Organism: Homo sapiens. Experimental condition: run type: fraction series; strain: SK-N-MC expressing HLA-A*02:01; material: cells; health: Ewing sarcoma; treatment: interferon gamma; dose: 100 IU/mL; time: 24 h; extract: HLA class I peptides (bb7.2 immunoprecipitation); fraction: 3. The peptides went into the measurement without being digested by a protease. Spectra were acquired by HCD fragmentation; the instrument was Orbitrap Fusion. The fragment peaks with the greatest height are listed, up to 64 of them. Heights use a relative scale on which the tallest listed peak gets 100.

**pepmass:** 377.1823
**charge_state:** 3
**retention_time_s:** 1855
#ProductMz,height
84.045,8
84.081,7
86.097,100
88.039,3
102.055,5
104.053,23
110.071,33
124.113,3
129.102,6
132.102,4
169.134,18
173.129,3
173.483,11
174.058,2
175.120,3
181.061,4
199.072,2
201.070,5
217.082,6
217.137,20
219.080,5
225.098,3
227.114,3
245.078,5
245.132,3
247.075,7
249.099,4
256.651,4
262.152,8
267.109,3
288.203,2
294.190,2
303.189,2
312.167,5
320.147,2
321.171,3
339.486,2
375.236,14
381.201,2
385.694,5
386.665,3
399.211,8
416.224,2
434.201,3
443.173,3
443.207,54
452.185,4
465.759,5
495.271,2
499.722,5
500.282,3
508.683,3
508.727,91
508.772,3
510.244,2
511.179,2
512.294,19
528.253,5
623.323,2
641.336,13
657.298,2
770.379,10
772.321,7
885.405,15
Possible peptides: {"IMDEEHSRL": "99%"}
PTMs: none
Molecular formula: C46H76N14O17S
Calculated monoisotopic mass: 1128.5234 Da
Explained intensity: 79%
Cleavages seen: 8 of 8
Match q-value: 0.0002
Organism: Homo sapiens
Ions assigned: y1 (132.10) | y2 (288.20) | y3 (375.24) | y4 (512.29) | y4^2 (256.65) | y5 (641.34) | y5^2 (321.17) | y6 (770.38) | y6^2 (385.69) | y7 (885.41) | y7^2 (443.21) | y8^2 (508.73) | y8^3 (339.49) | b2 (245.13) | b8^2 (499.72) | y4-NH3 (495.27) | y5-H2O (623.32) | y5-H2O^2 (312.17) | y7-H2O^2 (434.20) | a2 (217.14) | int(DE-CO) (217.08) | int(MD-CO) (219.08) | int(HS) (225.10) | int(DE) (245.08) | int(MD) (247.08) | int(EH-H2O) (249.10) | int(EH) (267.11) | int(HSR) (381.20) | int(EHSR) (510.24) | int(DEEH) (511.18) | Imm-E-H2O (84.05) | Imm-L/I (86.10) | Imm-D (88.04) | Imm-E (102.06) | Imm-M (104.05) | Imm-H (110.07)